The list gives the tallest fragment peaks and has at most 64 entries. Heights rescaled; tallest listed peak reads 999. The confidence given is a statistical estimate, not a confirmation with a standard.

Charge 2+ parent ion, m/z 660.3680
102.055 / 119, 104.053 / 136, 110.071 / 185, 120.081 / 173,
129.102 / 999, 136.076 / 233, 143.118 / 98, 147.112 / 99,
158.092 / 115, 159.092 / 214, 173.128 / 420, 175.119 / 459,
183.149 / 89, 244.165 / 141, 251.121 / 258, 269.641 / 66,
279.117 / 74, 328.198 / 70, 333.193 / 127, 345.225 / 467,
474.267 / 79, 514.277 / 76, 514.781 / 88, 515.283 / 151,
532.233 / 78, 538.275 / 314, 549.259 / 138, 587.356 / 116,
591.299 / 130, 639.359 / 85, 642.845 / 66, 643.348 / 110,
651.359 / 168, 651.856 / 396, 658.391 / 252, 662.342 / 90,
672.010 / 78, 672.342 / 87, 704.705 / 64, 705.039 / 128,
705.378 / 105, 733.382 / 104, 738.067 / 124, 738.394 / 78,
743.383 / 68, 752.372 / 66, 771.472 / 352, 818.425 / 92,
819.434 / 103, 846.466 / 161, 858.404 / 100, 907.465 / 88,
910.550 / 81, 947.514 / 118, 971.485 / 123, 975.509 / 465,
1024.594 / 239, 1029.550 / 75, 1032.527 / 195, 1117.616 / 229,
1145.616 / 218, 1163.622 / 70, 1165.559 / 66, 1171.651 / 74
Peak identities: imm. E 102.055, imm. M 104.053, imm. F 120.081, y1-NH3 158.092, y1 175.119, a2 251.121, b2 279.117, y3-NH3 328.198, y3 345.225, y4 474.267, b4-NH3 532.233, b4 549.259, y5 587.356, parent-H2O++ 651.359, parent-NH3++ 651.856, y6 658.391, b5 662.342, b6 733.382, y7 771.472, b7 846.466, y8-NH3 910.550, a8 947.514, b8 975.509, y9-NH3 1024.594, b9 1032.527, a10 1117.616, b10 1145.616, y10-NH3 1171.651
Proposed peptide: MFNRLALEGLR (high)
Calculated monoisotopic mass: 1318.7180 Da
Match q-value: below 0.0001
From protein: Vitamin B12-dependent ribonucleotide reductase (Amuc_1970, B2UNR7)
Location: 730-740
Observed mass: 1318.721 Da

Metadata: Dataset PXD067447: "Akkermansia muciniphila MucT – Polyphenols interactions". Origin (species): Akkermansia muciniphila ATCC BAA-835. The sample: strain: MucT (ATCC BAA-835); material: cells; medium: basal medium; treatment: vehicle control; time: 12 h. Protein cleavage by trypsin. Instrument: Orbitrap Exploris 480; fragmentation: HCD.